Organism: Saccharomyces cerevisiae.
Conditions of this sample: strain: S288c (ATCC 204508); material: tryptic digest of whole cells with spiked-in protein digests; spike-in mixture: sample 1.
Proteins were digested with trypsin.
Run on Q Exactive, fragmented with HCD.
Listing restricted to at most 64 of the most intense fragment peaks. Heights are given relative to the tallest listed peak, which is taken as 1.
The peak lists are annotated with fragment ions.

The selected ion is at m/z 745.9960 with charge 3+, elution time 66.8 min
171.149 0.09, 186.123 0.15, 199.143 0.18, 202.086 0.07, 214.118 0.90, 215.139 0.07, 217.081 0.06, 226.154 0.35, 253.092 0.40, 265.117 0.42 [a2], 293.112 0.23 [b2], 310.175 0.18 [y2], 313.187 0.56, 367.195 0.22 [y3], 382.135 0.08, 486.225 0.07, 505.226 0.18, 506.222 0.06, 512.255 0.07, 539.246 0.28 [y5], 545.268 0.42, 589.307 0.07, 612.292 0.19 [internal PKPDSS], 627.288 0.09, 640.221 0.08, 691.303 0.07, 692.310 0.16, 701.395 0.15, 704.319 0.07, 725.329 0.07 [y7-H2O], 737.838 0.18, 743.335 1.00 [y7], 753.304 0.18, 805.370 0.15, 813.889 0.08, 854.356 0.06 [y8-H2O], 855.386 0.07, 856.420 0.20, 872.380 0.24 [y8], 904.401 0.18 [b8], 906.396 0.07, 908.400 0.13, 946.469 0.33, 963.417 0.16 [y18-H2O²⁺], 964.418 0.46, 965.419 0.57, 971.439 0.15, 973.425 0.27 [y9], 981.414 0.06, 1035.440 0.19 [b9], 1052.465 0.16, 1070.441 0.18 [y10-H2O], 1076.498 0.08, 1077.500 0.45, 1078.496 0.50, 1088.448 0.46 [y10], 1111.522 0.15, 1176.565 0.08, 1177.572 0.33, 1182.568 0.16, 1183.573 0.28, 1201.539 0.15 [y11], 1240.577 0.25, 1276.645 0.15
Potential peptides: {"YEPKPDSSMLDTEGFGDGYK": "high, 99%"}
Mods: none
Elemental formula: C98H142N22O36S
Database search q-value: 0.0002
From protein: Serine/threonine-protein kinase RIO2 (RIO2, P40160)
Protein positions: 286-305